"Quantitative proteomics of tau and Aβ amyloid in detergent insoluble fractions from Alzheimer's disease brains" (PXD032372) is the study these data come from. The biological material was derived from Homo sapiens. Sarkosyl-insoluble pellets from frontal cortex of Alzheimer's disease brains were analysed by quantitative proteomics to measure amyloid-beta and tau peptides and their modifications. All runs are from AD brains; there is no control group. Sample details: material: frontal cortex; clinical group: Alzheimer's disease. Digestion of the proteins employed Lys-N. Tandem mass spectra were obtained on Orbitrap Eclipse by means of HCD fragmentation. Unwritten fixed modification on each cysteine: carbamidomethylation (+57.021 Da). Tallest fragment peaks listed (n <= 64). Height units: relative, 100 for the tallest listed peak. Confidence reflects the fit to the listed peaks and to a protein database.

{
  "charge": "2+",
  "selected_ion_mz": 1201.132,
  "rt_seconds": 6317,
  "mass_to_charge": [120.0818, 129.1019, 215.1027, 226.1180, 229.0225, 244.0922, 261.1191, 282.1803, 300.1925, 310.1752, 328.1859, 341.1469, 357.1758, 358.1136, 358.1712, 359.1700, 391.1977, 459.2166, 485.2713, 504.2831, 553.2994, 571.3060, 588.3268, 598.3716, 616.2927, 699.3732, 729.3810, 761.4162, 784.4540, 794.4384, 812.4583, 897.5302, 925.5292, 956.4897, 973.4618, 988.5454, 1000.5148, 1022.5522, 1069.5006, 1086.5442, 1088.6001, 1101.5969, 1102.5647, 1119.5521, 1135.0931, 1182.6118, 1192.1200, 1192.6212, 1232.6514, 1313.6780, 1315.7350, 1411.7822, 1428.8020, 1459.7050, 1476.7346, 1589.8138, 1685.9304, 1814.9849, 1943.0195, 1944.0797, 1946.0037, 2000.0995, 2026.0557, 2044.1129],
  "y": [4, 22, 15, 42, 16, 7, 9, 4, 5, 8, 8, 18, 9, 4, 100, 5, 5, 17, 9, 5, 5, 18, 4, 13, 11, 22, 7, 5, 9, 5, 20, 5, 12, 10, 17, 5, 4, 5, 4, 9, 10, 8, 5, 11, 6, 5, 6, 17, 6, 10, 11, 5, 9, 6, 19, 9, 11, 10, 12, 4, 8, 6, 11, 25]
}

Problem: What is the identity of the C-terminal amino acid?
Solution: Residue: asparagine (N).

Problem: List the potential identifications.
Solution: [+42.0106]-ATLKDQLIYNLLKEEQTPQN
Reliability: confident
Also possible: nothing close

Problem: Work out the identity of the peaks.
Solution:
* 215.1027 = b2
* 226.1180 = internal PQ
* 244.0922 = y2-NH3
* 261.1191 = y2
* 300.1925 = a3
* 310.1752 = b3-H2O
* 328.1859 = b3
* 341.1469 = y3-NH3
* 357.1758 = internal DQL
* 358.1712 = y3
* 391.1977 = internal IYN
* 459.2166 = y4
* 485.2713 = internal LKDQ
* 504.2831 = internal LIYN
* 553.2994 = b5-H2O
* 571.3060 = b5
* 699.3732 = b6
* 784.4540 = a7
* 794.4384 = b7-H2O
* 812.4583 = b7
* 925.5292 = b8
* 973.4618 = y8
* 1022.5522 = b17^2
* 1069.5006 = y9-NH3
* 1086.5442 = y9
* 1088.6001 = b9
* 1135.0931 = b19^2
* 1182.6118 = y10-NH3
* 1192.1200 = prec-H2O^2
* 1192.6212 = prec-NH3^2
* 1313.6780 = y11
* 1315.7350 = b11
* 1411.7822 = b12-NH3
* 1428.8020 = b12
* 1459.7050 = y12-NH3
* 1476.7346 = y12
* 1589.8138 = y13
* 1685.9304 = b14
* 1814.9849 = b15
* 1943.0195 = b16
* 1946.0037 = y16
* 2026.0557 = b17-H2O
* 2044.1129 = b17

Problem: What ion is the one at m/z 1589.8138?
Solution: Identity of m/z 1589.8138: y13 - the last 13 residues (IYNLLKEEQTPQN), charge 1+.

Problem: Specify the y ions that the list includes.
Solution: y2, y3, y4, y8, y9, y11, y12, y13 and y16.